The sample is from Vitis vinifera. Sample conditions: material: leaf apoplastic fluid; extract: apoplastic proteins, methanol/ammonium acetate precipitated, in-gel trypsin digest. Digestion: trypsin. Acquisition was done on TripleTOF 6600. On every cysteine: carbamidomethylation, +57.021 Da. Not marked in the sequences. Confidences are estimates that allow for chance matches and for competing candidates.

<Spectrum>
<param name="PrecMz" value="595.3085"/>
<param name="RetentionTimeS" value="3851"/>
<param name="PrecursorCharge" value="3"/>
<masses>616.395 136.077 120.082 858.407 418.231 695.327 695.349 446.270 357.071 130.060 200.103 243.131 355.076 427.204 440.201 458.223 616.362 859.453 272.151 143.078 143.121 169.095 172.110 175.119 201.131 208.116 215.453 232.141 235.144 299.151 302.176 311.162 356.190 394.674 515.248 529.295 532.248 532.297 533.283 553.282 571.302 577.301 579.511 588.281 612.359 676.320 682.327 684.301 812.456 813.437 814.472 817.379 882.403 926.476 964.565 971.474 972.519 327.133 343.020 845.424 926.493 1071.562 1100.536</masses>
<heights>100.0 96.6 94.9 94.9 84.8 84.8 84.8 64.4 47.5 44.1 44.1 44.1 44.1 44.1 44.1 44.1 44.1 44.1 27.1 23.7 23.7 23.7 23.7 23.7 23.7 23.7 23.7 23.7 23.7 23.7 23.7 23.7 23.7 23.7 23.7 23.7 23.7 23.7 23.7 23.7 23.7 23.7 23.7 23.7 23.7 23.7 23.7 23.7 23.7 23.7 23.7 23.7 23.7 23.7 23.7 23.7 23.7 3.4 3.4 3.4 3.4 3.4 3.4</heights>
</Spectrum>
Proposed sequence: ELSQLLEIYYNSVGR - 90%
Elemental formula: C80H126N20O26
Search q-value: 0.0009
Observed mass: 1782.904 Da
Annotated peaks: y1 at 175.119, y2 at 232.141, y4 at 418.231, y5 at 532.297, y6 at 695.349, y7 at 858.407, y8 at 971.474, y9 at 1100.536, b2 at 243.131, b4 at 458.223, b5 at 571.302, b7 at 813.437, b8 at 926.493, y5-NH3 at 515.248, b4-H2O at 440.201, b5-H2O at 553.282, b9-H2O at 1071.562, a3 at 302.176, imm(Y) at 136.077